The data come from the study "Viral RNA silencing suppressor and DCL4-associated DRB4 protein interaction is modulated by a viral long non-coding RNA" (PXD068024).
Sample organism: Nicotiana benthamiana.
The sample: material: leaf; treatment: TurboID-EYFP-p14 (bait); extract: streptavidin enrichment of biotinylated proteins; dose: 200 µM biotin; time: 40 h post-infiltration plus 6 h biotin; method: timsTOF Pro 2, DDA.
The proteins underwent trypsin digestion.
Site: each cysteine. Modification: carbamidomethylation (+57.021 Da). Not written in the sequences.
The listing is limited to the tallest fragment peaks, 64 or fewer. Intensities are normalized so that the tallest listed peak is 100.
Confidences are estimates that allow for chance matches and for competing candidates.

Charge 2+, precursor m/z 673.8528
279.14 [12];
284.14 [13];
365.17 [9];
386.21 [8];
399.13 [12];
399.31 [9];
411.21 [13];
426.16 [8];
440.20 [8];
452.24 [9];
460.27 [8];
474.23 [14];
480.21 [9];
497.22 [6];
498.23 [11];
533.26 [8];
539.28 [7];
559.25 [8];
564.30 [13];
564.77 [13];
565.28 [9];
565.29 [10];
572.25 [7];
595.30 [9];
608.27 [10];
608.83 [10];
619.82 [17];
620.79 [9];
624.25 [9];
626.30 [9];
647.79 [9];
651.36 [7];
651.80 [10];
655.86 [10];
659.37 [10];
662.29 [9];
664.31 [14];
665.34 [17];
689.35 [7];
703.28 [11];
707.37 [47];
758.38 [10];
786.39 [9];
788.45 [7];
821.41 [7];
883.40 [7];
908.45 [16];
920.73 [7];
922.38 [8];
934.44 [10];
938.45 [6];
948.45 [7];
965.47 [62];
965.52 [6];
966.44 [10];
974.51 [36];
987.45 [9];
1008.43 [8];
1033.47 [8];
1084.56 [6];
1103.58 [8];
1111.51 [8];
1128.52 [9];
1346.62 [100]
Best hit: MLQADQVTLAEK
P(correct): 0.90
Mods: none; Precursor error: -0.1 ppm; Intensity explained: 15%; Backbone bonds with an ion: 5 of 11; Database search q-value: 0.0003; Observed mass: 1345.691 Da
Matched peaks:
279.14 [12] ?;
284.14 [13] ?;
365.17 [9] ?;
386.21 [8] y(7)-NH3^2;
399.13 [12] ?;
399.31 [9] ?;
411.21 [13] ?;
426.16 [8] ?;
440.20 [8] ?;
452.24 [9] y(8)^2;
460.27 [8] y(4);
474.23 [14] ?;
480.21 [9] ?;
497.22 [6] ?;
498.23 [11] ?;
533.26 [8] ?;
539.28 [7] ?;
559.25 [8] b(5);
564.30 [13] ?;
564.77 [13] ?;
565.28 [9] ?;
565.29 [10] ?;
572.25 [7] ?;
595.30 [9] ?;
608.27 [10] ?;
608.83 [10] ?;
619.82 [17] ?;
620.79 [9] ?;
624.25 [9] ?;
626.30 [9] ?;
647.79 [9] ?;
651.36 [7] ?;
651.80 [10] ?;
655.86 [10] ?;
659.37 [10] ?;
662.29 [9] ?;
664.31 [14] ?;
665.34 [17] p-NH3^2;
689.35 [7] ?;
703.28 [11] ?;
707.37 [47] ?;
758.38 [10] a(7);
786.39 [9] b(7);
788.45 [7] y(7);
821.41 [7] ?;
883.40 [7] ?;
908.45 [16] ?;
920.73 [7] ?;
922.38 [8] ?;
934.44 [10] ?;
938.45 [6] ?;
948.45 [7] ?;
965.47 [62] ?;
965.52 [6] ?;
966.44 [10] ?;
974.51 [36] y(9);
987.45 [9] ?;
1008.43 [8] ?;
1033.47 [8] ?;
1084.56 [6] y(10)-H2O;
1103.58 [8] ?;
1111.51 [8] ?;
1128.52 [9] ?;
1346.62 [100] ?